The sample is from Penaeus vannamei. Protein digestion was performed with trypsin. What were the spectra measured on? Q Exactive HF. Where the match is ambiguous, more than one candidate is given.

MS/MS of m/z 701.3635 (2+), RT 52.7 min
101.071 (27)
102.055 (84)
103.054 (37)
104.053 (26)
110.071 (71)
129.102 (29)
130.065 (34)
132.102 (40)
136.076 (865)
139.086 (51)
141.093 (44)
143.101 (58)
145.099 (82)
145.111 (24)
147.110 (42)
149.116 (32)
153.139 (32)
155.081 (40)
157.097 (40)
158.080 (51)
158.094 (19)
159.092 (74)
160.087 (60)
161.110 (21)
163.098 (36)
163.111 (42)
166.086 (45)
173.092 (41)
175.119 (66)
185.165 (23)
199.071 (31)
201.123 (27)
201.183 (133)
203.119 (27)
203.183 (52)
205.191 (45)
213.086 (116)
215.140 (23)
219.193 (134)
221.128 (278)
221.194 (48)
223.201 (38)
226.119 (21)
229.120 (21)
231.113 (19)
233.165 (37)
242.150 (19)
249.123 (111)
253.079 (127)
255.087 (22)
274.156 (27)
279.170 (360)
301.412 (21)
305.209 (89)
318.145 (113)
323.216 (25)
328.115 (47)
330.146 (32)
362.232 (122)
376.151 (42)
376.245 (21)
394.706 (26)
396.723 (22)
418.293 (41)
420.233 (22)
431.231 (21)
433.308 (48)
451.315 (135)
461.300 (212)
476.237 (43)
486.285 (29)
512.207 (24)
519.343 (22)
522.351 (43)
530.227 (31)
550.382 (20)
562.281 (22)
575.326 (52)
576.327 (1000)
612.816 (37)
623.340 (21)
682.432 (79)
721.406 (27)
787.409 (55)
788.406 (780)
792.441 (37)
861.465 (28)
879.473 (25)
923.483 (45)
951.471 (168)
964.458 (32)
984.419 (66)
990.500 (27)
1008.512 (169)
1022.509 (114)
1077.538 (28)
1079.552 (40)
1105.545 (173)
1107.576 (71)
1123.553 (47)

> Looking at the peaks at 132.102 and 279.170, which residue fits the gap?
A gap of 147.068 fits phenylalanine (F), residue mass 147.068.

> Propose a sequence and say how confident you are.
(+304.21)-GVDPDYATFL (99%)

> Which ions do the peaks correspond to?
132.102 (y1); 279.170 (y2); 362.232 (b1); 461.300 (b2); 576.327 (b3); 788.406 (b5); 951.471 (b6); 1022.509 (b7); 1123.553 (b8); 1105.545 (b8-H2O); 433.308 (a2); 155.081 (internal-AT-H2O); 173.092 (internal-AT); 213.086 (internal-DP); 221.128 (internal-TF-CO); 231.113 (internal-TF-H2O); 249.123 (internal-TF); 328.115 (internal-DPD); 376.151 (internal-PDY); 136.076 (immonium Y); 305.209 (cleaved tag)

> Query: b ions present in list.
b1, b2, b3, b5, b6, b7 and b8.

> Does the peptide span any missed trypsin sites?
Missed cleavages: none.

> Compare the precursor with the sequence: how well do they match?
The m/z should be 701.3638 in theory, so the error is -0.4 ppm.

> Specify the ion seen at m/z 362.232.
It is b1 at m/z 362.232: the first residue (G), charge 1+.